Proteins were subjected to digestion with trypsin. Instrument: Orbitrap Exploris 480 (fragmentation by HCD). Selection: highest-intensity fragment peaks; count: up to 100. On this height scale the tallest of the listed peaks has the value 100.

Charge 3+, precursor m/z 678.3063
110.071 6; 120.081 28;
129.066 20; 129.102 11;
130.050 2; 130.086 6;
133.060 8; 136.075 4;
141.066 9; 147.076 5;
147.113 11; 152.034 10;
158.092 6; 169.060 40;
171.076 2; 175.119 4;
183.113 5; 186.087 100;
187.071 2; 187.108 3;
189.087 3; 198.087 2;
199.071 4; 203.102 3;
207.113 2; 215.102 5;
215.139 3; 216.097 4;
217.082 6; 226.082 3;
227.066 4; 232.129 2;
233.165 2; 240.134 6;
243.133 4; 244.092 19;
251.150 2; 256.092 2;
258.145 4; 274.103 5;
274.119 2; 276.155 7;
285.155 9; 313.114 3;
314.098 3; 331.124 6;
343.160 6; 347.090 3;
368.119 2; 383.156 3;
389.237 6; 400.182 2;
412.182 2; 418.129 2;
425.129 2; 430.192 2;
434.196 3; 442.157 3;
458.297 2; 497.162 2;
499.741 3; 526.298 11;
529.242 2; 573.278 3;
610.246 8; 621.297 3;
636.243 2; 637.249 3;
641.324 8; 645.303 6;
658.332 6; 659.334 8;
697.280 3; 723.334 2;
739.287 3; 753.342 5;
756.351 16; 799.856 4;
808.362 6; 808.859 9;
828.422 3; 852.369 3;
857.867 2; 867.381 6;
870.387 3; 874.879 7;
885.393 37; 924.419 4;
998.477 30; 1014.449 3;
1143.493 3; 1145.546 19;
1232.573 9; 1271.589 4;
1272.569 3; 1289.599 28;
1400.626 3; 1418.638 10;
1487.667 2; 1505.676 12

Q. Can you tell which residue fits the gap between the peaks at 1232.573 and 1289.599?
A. The gap equals 57.026 and corresponds to glycine (G), which has a residue mass of 57.021.

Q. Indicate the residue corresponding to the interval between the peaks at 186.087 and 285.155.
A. Observed difference: 99.068. Matching residue: valine (V). Residue mass: 99.068.

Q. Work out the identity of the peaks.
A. y1+ +K 147.113, y2+ +E 276.155, y3+ +L 389.237, y4+ +H 526.298, y5+ +D 641.324, y6+ +D 756.351, y7+ +E 885.393, y8+ +L 998.477, y8++ 499.741, y9+ +F 1145.546, y9++ 573.278, y10+ +S 1232.573, y11+ +G 1289.599, y11++ 645.303, y12+ +E 1418.638, y13+ +S 1505.676, y13++ 753.342, y15++ +DQ 874.879, y16++ +V 924.419, b2+ +GQ 186.087, b3+ +V 285.155, b4+ +D 400.182, y1-H2O+ 129.102, y1-NH3+ 130.086, y2-H2O+ 258.145, y7-H2O+ 867.381, y7-H2O++ 434.196, y11-H2O+ 1271.589, y11-NH3+ 1272.569, y12-H2O+ 1400.626, y13-H2O+ 1487.667, y14-H2O++ 808.362, y14-NH3++ 808.859, b2-NH3+ 169.060, b4-NH3+ 383.156, a2+ 158.092, int(EG) 187.071, int(VD-CO) 187.108, int(SE-CO) 189.087, int(QS-H2O) 198.087, int(SE-H2O) 199.071, int(VD) 215.102, int(LE-CO) 215.139, int(QS) 216.097, int(SE) 217.082, int(LE) 243.133, int(DQ) 244.092, int(HL) 251.150, int(SEG-H2O) 256.092, int(SEG) 274.103, int(DQS-H2O) 313.114, int(DQS) 331.124, int(QVD) 343.160, int(DDH) 368.119, int(VDQS) 430.192, int(EDDH) 497.162, imm. H 110.071, imm. F 120.081

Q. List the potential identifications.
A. GQVDQSEGSFLEDDHLEK (high)

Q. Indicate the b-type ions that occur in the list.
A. b2, b3 and b4.

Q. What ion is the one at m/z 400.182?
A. Identity of m/z 400.182: b4+ - the first 4 residues (GQVD), charge 1+.

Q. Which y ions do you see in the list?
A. y1, y2, y3, y4, y5, y6, y7, y8, y9, y10, y11, y12, y13, y15 and y16.

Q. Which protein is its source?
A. Ferredoxin (DARMORV10_C04P56770.1, A0A816JNN0, Brassica napus), residues 114 to 131 (not unique: other genes encoding it, 1).